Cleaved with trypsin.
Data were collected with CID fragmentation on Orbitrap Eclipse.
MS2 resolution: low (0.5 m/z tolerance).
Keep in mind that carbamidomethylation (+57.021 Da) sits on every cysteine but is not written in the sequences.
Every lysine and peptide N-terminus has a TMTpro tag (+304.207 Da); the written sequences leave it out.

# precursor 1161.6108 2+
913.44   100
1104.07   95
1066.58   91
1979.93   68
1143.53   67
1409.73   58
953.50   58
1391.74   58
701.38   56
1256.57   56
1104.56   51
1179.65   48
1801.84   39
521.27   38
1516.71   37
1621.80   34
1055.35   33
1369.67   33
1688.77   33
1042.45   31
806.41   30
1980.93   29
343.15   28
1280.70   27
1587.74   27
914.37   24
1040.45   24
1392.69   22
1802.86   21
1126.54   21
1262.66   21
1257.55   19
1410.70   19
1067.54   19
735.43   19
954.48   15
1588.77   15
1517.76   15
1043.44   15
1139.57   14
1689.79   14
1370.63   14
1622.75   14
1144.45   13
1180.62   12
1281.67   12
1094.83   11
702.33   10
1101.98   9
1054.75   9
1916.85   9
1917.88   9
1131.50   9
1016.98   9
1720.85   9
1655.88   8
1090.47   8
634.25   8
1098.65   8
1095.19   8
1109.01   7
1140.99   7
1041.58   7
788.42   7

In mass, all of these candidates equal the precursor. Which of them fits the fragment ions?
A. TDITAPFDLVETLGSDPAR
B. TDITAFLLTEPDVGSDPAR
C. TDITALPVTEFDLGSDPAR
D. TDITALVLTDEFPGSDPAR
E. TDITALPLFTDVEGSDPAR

B, sequence TDITAFLLTEPDVGSDPAR. b and y ions with a match: 12 for A, 24 for B, 14 for C, 15 for D and 14 for E.

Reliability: 99%
Annotated peaks: 343.15 y3 +PAR, 701.38 y7, 913.44 y9 +PD, 1042.45 y10 +E, 1143.53 y11 +T, 1256.57 y12 +L, 1369.67 y13 +L, 1516.71 y14 +F, 1587.74 y15 +A, 1688.77 y16 +T, 1801.84 y17 +I, 1916.85 y18 +D, 521.27 b2 +TD, 634.25 b3 +I, 735.43 b4 +T, 806.41 b5 +A, 953.50 b6 +F, 1066.58 b7 +L, 1179.65 b8 +L, 1280.70 b9 +T, 1409.73 b10 +E, 1621.80 b12 +PD, 1720.85 b13 +V, 1979.93 b16 +GSD, 1126.54 y11-NH3, 788.42 b5-H2O, 1262.66 b9-H2O, 1391.74 b10-H2O, 702.33 y7+i, 914.37 y9+i, 954.48 b6+i, 1043.44 y10+i, 1067.54 b7+i, 1144.45 y11+i, 1180.62 b8+i, 1257.55 y12+i, 1281.67 b9+i, 1370.63 y13+i, 1392.69 b10-H2O+i, 1410.70 b10+i, 1517.76 y14+i, 1588.77 y15+i, 1622.75 b12+i, 1689.79 y16+i, 1802.86 y17+i, 1917.88 y18+i, 1980.93 b16+i